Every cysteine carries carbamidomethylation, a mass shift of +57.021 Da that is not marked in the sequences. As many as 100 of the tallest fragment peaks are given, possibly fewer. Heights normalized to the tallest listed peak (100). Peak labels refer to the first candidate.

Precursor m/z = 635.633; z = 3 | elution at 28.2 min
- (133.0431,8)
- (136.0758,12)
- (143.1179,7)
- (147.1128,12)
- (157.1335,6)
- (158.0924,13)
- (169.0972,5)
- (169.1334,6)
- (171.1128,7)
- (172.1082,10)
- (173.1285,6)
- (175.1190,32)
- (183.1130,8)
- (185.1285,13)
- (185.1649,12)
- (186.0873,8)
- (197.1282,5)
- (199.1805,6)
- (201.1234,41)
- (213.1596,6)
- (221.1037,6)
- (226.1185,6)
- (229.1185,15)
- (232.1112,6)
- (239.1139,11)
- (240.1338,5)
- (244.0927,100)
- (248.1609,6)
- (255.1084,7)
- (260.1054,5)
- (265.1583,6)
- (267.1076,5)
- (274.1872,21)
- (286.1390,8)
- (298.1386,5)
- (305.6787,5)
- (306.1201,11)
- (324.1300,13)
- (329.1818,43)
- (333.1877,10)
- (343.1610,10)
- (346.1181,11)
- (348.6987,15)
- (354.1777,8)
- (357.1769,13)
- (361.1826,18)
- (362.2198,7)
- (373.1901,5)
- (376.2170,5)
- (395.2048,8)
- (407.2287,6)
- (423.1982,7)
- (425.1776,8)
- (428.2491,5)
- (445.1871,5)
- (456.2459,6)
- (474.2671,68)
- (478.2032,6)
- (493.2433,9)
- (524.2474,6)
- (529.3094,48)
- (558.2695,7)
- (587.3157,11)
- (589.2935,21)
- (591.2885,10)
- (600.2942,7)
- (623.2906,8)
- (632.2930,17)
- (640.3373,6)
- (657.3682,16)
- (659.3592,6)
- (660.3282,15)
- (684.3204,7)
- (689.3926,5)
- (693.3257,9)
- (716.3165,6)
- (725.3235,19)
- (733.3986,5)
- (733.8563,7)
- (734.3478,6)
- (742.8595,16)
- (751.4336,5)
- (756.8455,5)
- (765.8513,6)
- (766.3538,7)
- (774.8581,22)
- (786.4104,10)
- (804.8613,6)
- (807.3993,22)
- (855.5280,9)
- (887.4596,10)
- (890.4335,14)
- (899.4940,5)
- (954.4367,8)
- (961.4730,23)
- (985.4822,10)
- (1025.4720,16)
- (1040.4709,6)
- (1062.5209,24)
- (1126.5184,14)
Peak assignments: 175.1190 is y1+ +R, 361.1826 is y3+ +GE, 474.2671 is y4+ +I, 589.2935 is y5+ +D, 660.3282 is y6+ +A, 807.3993 is y7+ +F, 954.4367 is y8+ +M[Oxidation], 1025.4720 is y9+ +A, 1126.5184 is y10+ +T, 632.2930 is y11++ +H, 725.3235 is y13++ +GE, 774.8581 is y14++ +V, 244.0927 is b3+ +AGD, 357.1769 is b4+ +I, 456.2459 is b5+ +V, 716.3165 is b14++, 158.0924 is y1-NH3+, 890.4335 is y8-CH4SO+, 961.4730 is y9-CH4SO+, 1062.5209 is y10-CH4SO+, 600.2942 is y11-CH4SO++, 693.3257 is y13-CH4SO++, 742.8595 is y14-CH4SO++, 765.8513 is y14-H2O++, 329.1818 is a4+, 428.2491 is a5+, 286.1390 is internal GDI, 306.1201 is internal GEH-H2O, 324.1300 is internal GEH, 423.1982 is internal VGEH, 425.1776 is internal GEHT, 766.3538 is y14-H2O++ isotope
Possible sequences: {"AGDIVGEHTAM[Oxidation]FADIGER": "99%"}
Mods: oxidation on M11
Chemical formula: C80H125N23O29S
Monoisotopic mass: 1903.8734 Da
Share of listed intensity explained: 50%
Backbone bonds with an ion: 13 of 17
Protein: 4-hydroxy-tetrahydrodipicolinate reductase (dapB, B6ENC8)
Precursor neutral mass: 1903.877 Da
Residues whose order the peaks leave open: A1-D3, G6-E7, G16-E17

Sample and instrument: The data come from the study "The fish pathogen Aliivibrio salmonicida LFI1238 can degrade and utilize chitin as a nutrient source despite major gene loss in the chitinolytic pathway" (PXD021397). Sample organism: Aliivibrio salmonicida LFI1238. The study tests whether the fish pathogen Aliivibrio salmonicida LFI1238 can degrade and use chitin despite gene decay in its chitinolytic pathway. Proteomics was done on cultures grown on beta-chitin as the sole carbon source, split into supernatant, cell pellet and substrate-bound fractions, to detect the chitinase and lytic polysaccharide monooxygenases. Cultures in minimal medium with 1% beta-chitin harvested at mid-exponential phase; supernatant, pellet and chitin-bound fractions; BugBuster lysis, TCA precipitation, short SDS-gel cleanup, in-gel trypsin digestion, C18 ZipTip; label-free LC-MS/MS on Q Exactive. Conditions of this sample: strain: LFI1238; medium: minimal medium with 1% beta-chitin as sole carbon source; time: mid-exponential phase. The protein sample was treated with trypsin for digestion. The measurements used Q Exactive as the mass spectrometer and HCD for fragmentation.